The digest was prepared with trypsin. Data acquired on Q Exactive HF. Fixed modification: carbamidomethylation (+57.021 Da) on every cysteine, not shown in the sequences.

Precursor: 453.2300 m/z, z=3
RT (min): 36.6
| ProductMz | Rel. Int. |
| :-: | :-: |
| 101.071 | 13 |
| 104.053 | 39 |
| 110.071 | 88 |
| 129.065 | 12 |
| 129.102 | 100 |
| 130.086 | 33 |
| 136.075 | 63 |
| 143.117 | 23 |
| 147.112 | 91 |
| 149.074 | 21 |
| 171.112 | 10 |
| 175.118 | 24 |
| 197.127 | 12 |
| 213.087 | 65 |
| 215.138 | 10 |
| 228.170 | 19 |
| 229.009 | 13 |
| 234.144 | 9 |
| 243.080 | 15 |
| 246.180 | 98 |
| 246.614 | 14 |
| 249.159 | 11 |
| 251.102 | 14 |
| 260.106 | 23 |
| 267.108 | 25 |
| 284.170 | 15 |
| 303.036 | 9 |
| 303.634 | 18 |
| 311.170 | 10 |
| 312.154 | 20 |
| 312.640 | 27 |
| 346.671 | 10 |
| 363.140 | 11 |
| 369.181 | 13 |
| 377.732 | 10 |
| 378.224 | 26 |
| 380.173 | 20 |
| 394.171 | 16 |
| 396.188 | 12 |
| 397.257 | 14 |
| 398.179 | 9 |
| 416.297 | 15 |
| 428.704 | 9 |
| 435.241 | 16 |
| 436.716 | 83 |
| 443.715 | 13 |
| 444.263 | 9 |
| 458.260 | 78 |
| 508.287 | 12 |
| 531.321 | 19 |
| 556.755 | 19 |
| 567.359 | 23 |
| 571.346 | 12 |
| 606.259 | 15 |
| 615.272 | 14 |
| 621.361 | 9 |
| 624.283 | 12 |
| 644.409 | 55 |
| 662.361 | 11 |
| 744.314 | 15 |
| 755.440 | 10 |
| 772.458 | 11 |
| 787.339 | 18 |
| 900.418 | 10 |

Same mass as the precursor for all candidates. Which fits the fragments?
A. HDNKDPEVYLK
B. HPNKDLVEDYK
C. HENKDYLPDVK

(C)
Looking at matched b and y ions, we get 1 for A, 1 for B and 10 for C.

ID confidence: very high
Fragment annotation: 147.112 -> y1 | 246.180 -> y2 | 458.260 -> y4 | 571.346 -> y5 | 267.108 -> b2 | 312.640 -> b5++ | 787.339 -> b6 | 394.171 -> b6++ | 900.418 -> b7 | 556.755 -> b9++ | 129.102 -> y1-H2O | 130.086 -> y1-NH3 | 228.170 -> y2-H2O | 363.140 -> b3-H2O | 246.614 -> b4-NH3++ | 606.259 -> b5-H2O | 303.634 -> b5-H2O++ | 213.087 -> int PD | 312.154 -> int PDV | 110.071 -> immonium H | 136.075 -> immonium Y